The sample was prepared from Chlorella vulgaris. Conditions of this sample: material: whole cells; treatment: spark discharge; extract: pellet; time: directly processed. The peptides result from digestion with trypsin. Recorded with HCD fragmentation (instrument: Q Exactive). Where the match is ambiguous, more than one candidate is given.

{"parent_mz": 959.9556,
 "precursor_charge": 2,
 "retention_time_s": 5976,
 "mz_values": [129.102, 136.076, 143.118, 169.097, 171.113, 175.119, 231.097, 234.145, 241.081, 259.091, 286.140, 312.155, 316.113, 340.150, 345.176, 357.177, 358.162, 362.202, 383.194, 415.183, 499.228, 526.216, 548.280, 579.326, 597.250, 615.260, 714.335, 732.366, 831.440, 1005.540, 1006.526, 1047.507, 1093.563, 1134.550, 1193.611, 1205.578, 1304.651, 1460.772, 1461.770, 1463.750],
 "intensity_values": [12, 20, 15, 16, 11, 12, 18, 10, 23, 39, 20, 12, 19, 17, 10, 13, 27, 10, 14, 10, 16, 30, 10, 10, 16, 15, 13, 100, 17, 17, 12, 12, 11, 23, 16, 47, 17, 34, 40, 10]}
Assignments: 234.145 (y(2) +SK), 362.202 (y(3) +Q), 548.280 (y(4) +W), 732.366 (y(6) +PS), 831.440 (y(7) +V), 1047.507 (y(9) +TD), 1134.550 (y(10) +S), 1205.578 (y(11) +A), 1304.651 (y(12) +V), 259.091 (b(2) +EE), 316.113 (b(3) +G), 615.260 (b(6) +LDA), 714.335 (b(7) +V), 129.102 (y(1)-H2O), 345.176 (y(3)-NH3), 241.081 (b(2)-H2O), 526.216 (b(5)-H2O), 597.250 (b(6)-H2O), 231.097 (a(2)), 143.118 (internal-GL-CO), 171.113 (internal-GL), 286.140 (internal-GLD), 312.155 (internal-DVP), 357.177 (internal-GLDA), 415.183 (internal-EGLD), 499.228 (internal-PSWQ)
Best hit: EEGLDAVASTDVPSWQSK, very high
Calculated mass: 1917.8956 Da | Intensity explained: 68% | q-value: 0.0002 | Species: Chlorella vulgaris | Measured neutral mass: 1917.897 Da
Probable second peptide in the scan: EEVVPAVTSPTIDAAYVR [z=2] - 175.119 (y(1)), 358.162 (b(3)), 579.326 (y(5)), 1005.540 (y(9)), 1193.611 (y(11)), 1460.772 (y(14))